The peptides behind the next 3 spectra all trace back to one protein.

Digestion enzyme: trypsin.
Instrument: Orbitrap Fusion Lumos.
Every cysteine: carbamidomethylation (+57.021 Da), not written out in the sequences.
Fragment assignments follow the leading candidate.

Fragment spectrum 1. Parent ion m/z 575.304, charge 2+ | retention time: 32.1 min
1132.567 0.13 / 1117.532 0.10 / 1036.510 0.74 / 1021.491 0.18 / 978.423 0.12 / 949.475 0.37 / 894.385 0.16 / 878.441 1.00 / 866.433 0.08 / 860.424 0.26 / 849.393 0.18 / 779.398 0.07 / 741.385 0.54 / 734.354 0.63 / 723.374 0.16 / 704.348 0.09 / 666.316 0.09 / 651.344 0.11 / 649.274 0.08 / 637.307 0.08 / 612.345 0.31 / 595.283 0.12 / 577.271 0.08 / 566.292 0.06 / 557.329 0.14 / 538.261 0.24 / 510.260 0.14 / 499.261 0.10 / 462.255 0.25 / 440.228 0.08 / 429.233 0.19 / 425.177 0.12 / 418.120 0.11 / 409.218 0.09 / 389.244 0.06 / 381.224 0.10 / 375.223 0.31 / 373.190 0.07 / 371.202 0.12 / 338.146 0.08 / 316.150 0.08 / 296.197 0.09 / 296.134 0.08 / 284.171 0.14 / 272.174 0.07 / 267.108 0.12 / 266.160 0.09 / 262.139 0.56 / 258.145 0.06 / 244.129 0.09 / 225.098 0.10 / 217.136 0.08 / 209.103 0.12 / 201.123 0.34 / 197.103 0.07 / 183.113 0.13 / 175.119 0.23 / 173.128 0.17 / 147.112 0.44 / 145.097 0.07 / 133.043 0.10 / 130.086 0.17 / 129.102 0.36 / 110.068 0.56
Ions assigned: {"129.10": "y(1)-18", "130.09": "y(1)-17", "147.11": "y(1)", "173.13": "a(2)", "183.11": "b(2)-18", "197.10": "int. SH-28", "201.12": "b(2)", "209.10": "int. AH", "225.10": "int. SH", "266.16": "y(2)-18", "267.11": "int. HE", "284.17": "y(2)", "296.13": "int. SAH", "338.15": "int. AHE", "371.20": "y(3)", "381.22": "a(4)", "409.22": "b(4)", "425.18": "int. SAHE", "499.26": "y(4)", "538.26": "b(5)", "566.29": "parent-18^2", "612.35": "y(5)", "651.34": "b(6)", "723.37": "y(6)-18", "741.39": "y(6)", "779.40": "b(7)", "866.43": "b(8)", "878.44": "y(7)", "949.48": "y(8)", "1036.51": "y(9)"}
Leading candidate: ISAHELQSHK
Probability: 0.99

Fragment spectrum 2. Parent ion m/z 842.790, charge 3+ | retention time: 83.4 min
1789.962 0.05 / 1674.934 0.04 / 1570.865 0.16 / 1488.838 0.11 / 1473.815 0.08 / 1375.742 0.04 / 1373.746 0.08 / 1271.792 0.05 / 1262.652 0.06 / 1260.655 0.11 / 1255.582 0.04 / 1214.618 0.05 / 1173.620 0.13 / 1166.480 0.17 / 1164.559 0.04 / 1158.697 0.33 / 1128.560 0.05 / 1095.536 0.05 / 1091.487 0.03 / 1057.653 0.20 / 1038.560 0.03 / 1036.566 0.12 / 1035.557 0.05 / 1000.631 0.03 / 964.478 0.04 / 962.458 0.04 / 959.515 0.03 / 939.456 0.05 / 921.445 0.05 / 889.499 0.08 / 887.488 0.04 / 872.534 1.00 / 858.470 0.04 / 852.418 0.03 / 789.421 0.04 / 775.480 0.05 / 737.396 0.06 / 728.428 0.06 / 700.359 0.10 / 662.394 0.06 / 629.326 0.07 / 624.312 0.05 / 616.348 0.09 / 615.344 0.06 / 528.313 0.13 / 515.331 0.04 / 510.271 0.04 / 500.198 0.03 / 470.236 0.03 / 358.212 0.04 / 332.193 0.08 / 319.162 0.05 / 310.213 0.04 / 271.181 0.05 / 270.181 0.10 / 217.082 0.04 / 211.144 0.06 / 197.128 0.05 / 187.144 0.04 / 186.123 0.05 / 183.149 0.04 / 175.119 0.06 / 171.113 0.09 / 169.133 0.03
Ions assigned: {"171.11": "int. LG", "175.12": "y(1)", "183.15": "int. PL-28", "186.12": "int. GK", "187.14": "a(2)", "197.13": "b(2)-18", "211.14": "int. PL", "271.18": "y(2)-17", "358.21": "int. PLF", "470.24": "b(9)^2", "510.27": "b(5)", "515.33": "y(5)", "624.31": "b(6)", "662.39": "y(6)", "737.40": "b(7)", "775.48": "y(7)", "852.42": "b(8)", "872.53": "y(8)", "921.45": "b(9)-18", "939.46": "b(9)", "1000.63": "y(9)", "1057.65": "y(10)", "1095.54": "b(11)", "1158.70": "y(11)", "1255.58": "b(12)", "1271.79": "y(12)", "1488.84": "y(14)", "1570.87": "y(15)-17", "1674.93": "y(16)", "1789.96": "y(17)"}
Leading candidate: TLGHTNIN[Deamidated]SVGCITGKPLFLGGIR
Probability: 0.99

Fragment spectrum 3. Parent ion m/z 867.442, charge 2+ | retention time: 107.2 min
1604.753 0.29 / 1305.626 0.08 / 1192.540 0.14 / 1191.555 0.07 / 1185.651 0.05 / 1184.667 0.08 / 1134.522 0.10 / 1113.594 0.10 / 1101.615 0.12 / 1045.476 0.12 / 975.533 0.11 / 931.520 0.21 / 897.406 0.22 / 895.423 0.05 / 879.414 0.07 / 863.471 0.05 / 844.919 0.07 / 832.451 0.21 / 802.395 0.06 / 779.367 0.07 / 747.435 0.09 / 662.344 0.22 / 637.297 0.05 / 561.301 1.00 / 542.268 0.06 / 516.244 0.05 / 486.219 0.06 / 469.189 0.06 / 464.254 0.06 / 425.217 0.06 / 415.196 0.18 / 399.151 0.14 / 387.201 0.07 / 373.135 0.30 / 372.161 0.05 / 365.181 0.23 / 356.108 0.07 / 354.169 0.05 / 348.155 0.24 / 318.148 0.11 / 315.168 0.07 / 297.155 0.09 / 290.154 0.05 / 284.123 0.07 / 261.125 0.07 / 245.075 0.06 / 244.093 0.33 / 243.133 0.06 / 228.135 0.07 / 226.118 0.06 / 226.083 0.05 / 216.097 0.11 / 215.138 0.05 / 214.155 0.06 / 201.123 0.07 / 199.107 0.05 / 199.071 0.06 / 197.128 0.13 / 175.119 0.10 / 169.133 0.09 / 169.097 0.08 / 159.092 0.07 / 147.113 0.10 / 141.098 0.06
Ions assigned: {"147.11": "y(1)", "159.09": "imm. W", "169.13": "int. PV-28", "197.13": "int. PV", "199.11": "int. TP", "215.14": "int. LT", "216.10": "a(2)", "226.08": "b(2)-18", "243.13": "int. EL", "244.09": "b(2)", "261.13": "int. LM[Oxidation]", "318.15": "int. LM[Oxidation]G", "348.16": "y(2)-17", "356.11": "b(3)-17", "365.18": "y(2)", "373.14": "b(3)", "415.20": "int. PVW[Dioxidation]", "464.25": "y(3)", "469.19": "b(4)-17", "486.22": "b(4)", "516.24": "int. TPVW[Dioxidation]", "561.30": "y(4)", "662.34": "y(5)", "832.45": "y(7)", "931.52": "y(8)", "1101.62": "y(10)", "1184.67": "y(11)-64"}
Leading candidate: NEELM[Oxidation]GIVGLTPVW[Dioxidation]K
Probability: 0.90

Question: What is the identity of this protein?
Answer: Glutamate dehydrogenase (g.30546, A0A1B6F7Z4, Cuerna arida).

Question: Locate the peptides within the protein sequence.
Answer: TLGHTNINSVGCITGKPLFLGGIR (228-251), NEELMGIVGLTPVWK (271-285), ISAHELQSHK (328-337).

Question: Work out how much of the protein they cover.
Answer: The peptides include 49 of the 540 residues of the protein (9%).